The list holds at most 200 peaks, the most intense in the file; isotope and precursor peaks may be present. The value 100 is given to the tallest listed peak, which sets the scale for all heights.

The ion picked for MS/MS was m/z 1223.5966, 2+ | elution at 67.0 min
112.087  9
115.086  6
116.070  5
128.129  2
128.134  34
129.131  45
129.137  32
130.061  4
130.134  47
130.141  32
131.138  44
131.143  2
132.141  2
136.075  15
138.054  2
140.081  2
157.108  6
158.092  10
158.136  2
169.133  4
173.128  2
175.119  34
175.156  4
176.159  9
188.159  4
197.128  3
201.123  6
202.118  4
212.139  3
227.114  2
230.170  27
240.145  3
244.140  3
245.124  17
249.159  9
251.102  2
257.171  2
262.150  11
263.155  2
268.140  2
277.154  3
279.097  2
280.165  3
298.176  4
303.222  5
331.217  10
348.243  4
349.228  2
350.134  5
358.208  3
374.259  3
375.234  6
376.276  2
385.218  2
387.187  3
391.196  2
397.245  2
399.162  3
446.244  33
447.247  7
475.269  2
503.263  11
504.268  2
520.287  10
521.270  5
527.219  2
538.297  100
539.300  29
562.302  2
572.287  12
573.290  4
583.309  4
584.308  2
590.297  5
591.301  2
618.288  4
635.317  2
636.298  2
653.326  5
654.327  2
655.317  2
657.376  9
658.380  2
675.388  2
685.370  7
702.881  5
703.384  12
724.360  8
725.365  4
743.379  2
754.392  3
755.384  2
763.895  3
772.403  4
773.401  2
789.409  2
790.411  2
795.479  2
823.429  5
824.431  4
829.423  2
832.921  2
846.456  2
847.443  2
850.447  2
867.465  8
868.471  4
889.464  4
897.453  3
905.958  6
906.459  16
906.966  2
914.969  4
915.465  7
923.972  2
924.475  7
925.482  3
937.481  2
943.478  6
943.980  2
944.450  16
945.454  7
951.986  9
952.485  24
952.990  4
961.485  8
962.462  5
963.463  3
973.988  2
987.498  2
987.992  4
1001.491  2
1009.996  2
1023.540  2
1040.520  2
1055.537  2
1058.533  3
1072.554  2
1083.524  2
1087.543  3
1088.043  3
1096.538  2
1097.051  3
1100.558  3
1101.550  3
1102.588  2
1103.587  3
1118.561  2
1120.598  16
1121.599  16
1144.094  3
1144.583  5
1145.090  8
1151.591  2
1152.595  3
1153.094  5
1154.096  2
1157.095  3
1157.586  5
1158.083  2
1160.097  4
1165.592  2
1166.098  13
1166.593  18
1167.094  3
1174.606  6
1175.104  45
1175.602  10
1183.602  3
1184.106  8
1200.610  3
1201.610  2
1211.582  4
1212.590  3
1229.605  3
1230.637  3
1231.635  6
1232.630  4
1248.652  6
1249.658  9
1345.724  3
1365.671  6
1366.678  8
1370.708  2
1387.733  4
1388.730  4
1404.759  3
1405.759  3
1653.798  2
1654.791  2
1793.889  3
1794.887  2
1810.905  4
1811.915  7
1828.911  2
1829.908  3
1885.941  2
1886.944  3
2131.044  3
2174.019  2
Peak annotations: imm R-NH3 at 112.087, tag reporter at 128.129, tag reporter at 128.134, tag reporter at 129.131, tag reporter at 129.137, tag reporter at 130.134, tag reporter at 130.141, tag reporter at 131.138, tag reporter at 131.143, tag reporter M+1 at 132.141, imm Y at 136.075, y1-H2O at 157.108, y1-NH3 at 158.092, internal-PV-CO at 169.133, internal-SI-CO at 173.128, y1 at 175.119, internal-PV at 197.128, internal-SI at 201.123, whole tag at 230.170, y2-H2O at 244.140, y2-NH3 at 245.124, internal-YI-CO at 249.159, internal-DY-CO at 251.102, y2 at 262.150, y2 M+1 at 263.155, internal-YI at 277.154, internal-DY at 279.097, internal-PVT-H2O at 280.165, internal-PVT at 298.176, a1 at 303.222, b1 at 331.217, internal-ADY at 350.134, y3-NH3 at 358.208, y3 at 375.234, internal-TVAD at 387.187, internal-PVTV at 397.245, b2 at 446.244, b2 M+1 at 447.247, a3 at 475.269, b3 at 503.263, b3 M+1 at 504.268, y4-H2O at 520.287, y4-NH3 at 521.270, y4 at 538.297, y4 M+1 at 539.300, a4 at 562.302, b4-H2O at 572.287, b4-H2O M+1 at 573.290, internal-PVTVAD at 583.309, internal-PVTVAD M+1 at 584.308, b4 at 590.297, b4 M+1 at 591.301, y5-H2O at 635.317, y5-NH3 at 636.298, y5 at 653.326, y5 M+1 at 654.327, a5 at 675.388, b5-H2O at 685.370, y12++ at 702.881, b5 at 703.384, y6 at 724.360, y6 M+1 at 725.365, b6-H3PO4 at 772.403, b6-H3PO4 M+1 at 773.401, y7 at 823.429, y7 M+1 at 824.431, b7-H3PO4 at 829.423, b16-H3PO4++ at 905.958, y8-H2O at 906.459, y8 at 924.475, y8 M+1 at 925.482, b8-H3PO4 at 944.450, b8-H3PO4 M+1 at 945.454, y18-H3PO4++ at 951.986, b17-H3PO4++ at 987.498, b17-H3PO4++ M+1 at 987.992, y9 at 1023.540, b19-H3PO4++ at 1087.543, b19-H3PO4++ M+1 at 1088.043, b9-H3PO4 at 1100.558, y10-H2O at 1102.588, y10 at 1120.598, y10 M+1 at 1121.599, parent-H3PO4++ at 1174.606, y11-H2O at 1230.637, y11-NH3 at 1231.635, y11-NH3 M+1 at 1232.630, y11 at 1248.652, y11 M+1 at 1249.658, y12-NH3 at 1387.733, y12-NH3 M+1 at 1388.730, y12 at 1404.759, y12 M+1 at 1405.759, b16-H3PO4 at 1810.905, b16-H3PO4 M+1 at 1811.915
Rank 1: (tmt)-TDGSIS(ph)GDRQPVTVADYISR
Confidence: 99%
Mass error: +1.9 ppm
Bond coverage: 17 of 19
Source protein: RNA-binding protein FXR2 (FXR2, P51116)
Observed mass: 2445.179 Da
Order not fixed by the main ion series: S6-D8

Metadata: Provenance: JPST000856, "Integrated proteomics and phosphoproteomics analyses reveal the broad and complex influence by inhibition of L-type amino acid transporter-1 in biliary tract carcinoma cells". Sample species: Homo sapiens. Conditions of this sample: strain: KKU-100; material: biliary tract cancer cells; extract: IMAC phosphopeptide enrichment. Protease used: trypsin. The data come from Q Exactive.